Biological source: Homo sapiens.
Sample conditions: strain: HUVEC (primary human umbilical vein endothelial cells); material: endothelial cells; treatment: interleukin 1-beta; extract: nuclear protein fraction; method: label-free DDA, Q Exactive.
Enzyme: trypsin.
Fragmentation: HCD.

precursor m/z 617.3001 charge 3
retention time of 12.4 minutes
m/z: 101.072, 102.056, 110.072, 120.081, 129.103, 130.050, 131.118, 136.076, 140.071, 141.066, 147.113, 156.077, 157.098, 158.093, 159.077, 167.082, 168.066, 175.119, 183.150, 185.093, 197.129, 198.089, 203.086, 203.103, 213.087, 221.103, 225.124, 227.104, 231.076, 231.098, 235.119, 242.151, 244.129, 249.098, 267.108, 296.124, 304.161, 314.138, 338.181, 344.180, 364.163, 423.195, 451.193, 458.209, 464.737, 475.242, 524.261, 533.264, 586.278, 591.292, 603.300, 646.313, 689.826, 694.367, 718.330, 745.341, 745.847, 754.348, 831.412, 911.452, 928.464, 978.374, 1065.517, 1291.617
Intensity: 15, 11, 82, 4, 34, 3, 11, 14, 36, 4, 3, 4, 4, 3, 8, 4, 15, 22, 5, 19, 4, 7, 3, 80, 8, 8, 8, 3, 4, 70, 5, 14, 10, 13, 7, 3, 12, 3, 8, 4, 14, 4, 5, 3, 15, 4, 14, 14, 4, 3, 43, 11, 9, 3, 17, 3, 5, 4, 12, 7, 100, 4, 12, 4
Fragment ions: 175.12 = y1, 338.18 = y2, 475.24 = y3, 603.30 = y4, 718.33 = y5, 831.41 = y6, 928.46 = y7, 464.74 = y7 2+, 1065.52 = y8, 533.26 = y8 2+, 1291.62 = y10, 646.31 = y10 2+, 689.83 = y11 2+, 231.10 = b2, 344.18 = b3, 158.09 = y1-NH3, 586.28 = y4-NH3, 524.26 = y8-H2O 2+, 745.34 = y12-NH3 2+, 213.09 = b2-H2O, 203.10 = a2, 157.10 = int(SP-CO), 167.08 = int(SP-H2O), 185.09 = int(SP), 227.10 = int(PE), 235.12 = int(HP), 242.15 = int(LQ), 249.10 = int(EH-H2O), 267.11 = int(EH), 364.16 = int(PEH), 451.19 = int(SPEH), 591.29 = int(PLDQH), 754.35 = int(PLDQHY), 101.07 = immonium Q, 102.06 = immonium E, 110.07 = immonium H, 136.08 = immonium Y, 745.85 = y12-NH3 2+ M+1
Sequence: TELQSPEHPLDQHYR
Match confidence: 99%
Runners-up: none close
Error: +1.6 ppm | Protein's organism: Homo sapiens | Neutral mass: 1848.878 Da